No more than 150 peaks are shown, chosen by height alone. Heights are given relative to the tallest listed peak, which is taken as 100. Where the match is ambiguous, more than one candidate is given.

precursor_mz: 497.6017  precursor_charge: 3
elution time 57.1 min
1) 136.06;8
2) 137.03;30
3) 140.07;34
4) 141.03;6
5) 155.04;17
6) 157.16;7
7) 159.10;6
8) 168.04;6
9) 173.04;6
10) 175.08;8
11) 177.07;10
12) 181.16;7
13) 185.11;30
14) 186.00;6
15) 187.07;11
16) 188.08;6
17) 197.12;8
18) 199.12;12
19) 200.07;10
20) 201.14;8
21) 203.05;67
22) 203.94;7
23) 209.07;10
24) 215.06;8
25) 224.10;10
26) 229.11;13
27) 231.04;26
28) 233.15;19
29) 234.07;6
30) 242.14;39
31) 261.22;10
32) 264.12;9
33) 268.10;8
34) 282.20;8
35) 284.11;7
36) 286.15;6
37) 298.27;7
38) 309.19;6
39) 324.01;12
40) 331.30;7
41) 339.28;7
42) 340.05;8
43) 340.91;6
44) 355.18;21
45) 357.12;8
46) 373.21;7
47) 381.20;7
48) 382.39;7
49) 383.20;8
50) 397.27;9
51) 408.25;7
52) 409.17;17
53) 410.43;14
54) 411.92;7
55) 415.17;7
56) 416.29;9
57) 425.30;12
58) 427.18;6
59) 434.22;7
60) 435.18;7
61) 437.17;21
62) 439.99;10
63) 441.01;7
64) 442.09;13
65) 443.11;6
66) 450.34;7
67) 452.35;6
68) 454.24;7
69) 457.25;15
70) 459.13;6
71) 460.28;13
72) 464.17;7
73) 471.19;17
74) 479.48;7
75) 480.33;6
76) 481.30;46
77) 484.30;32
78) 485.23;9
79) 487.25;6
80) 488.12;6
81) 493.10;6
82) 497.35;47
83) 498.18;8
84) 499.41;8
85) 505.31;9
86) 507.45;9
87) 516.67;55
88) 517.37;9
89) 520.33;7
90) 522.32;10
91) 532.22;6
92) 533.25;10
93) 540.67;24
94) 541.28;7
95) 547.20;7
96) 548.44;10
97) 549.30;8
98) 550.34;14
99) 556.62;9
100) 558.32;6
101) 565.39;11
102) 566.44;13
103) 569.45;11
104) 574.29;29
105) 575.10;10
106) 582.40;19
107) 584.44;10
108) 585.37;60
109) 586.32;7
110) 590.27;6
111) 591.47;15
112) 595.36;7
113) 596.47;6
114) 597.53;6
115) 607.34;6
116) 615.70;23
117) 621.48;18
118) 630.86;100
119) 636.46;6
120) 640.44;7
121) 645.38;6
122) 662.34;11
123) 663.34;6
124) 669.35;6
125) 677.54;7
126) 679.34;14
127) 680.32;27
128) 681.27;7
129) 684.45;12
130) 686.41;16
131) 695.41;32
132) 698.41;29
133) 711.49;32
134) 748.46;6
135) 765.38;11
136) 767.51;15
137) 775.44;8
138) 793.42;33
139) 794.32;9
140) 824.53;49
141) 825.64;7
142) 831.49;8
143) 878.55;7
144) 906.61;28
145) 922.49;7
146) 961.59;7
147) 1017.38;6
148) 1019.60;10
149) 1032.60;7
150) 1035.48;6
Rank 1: TELDAHLENLLSK[Label:13C(6)15N(2)]
Confidence: firm, 99%
Theoretical neutral mass: 1489.7868 Da
Backbone bonds with an ion: 11 of 12
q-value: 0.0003
Taxon: Homo sapiens
Order taken from the database: N9-L10
Ion assignments: y(1)-H2O = 137.03 | y(1) = 155.04 | a(2) = 203.05 | y(2)-H2O = 224.10 | b(2) = 231.04 | y(2) = 242.14 | y(3) = 355.18 | y(4)-H2O = 450.34 | b(4) = 459.13 | y(8)++ = 481.30 | y(9)++ = 516.67 | y(10)++ = 574.29 | y(5) = 582.40 | y(11)++ = 630.86 | y(12)++ = 695.41 | y(6) = 711.49 | y(7) = 824.53 | y(7) M+1 = 825.64 | y(8) = 961.59 | y(9) = 1032.60

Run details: Species: Homo sapiens. Recorded for this sample: strain: HEK293 Flp-In T-REx; material: whole cell lysate; medium: SILAC DMEM high glucose with 10% dialyzed FBS; time: 72 h after siRNA transfection; silac mix: TRABD siRNA versus non-targeting siRNA. The proteins were cleaved with trypsin. The mass spectrometer used was Orbitrap Ascend, with HCD as the fragmentation method. Fragment tolerance: 0.5 m/z.